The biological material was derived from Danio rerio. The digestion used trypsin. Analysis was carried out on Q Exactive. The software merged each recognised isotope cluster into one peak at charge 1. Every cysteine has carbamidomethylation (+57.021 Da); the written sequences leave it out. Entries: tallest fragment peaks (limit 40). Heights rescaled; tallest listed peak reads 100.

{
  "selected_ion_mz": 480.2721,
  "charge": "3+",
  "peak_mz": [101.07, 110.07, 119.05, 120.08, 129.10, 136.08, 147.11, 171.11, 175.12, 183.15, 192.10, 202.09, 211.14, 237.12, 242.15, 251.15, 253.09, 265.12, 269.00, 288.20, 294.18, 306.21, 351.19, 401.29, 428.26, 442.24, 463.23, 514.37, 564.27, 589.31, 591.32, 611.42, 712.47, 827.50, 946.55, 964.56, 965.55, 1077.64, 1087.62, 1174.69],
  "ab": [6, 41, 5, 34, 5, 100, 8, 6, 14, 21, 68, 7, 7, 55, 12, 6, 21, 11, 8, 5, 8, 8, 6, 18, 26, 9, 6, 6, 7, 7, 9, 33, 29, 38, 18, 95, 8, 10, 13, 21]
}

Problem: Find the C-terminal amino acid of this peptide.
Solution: It is arginine (R).

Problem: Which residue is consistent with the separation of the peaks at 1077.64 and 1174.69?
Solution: Peak-to-peak difference 97.05; matches proline (P), residue mass 97.05.

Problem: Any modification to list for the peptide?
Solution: Negative.

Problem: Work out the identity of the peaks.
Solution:
175.12 y1
288.20 y2
401.29 y3
514.37 y4
611.42 y5
306.21 y5++
712.47 y6
827.50 y7
964.56 y8
1077.64 y9
1174.69 y10
265.12 b2
463.23 b8++
946.55 y8-H2O
237.12 a2
183.15 PI-CO internal
211.14 PI internal
251.15 IH internal
253.09 HD internal
564.27 PIHDT internal
110.07 imm H
136.08 imm Y

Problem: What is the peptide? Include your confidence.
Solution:
#1 YTPIHDTPILIR (prob. 99%)

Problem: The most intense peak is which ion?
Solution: You are looking at imm Y at m/z 136.08, which corresponds to the immonium ion of tyrosine.

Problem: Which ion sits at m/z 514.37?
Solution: mz=514.37; ion=y4; description=the last 4 residues (ILIR), charge 1+

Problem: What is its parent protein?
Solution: Nebulin isoform X1 (neb, A0AC58GGB3), residues 4969 to 4980.

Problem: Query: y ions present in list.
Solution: y1, y2, y3, y4, y5, y6, y7, y8, y9 and y10.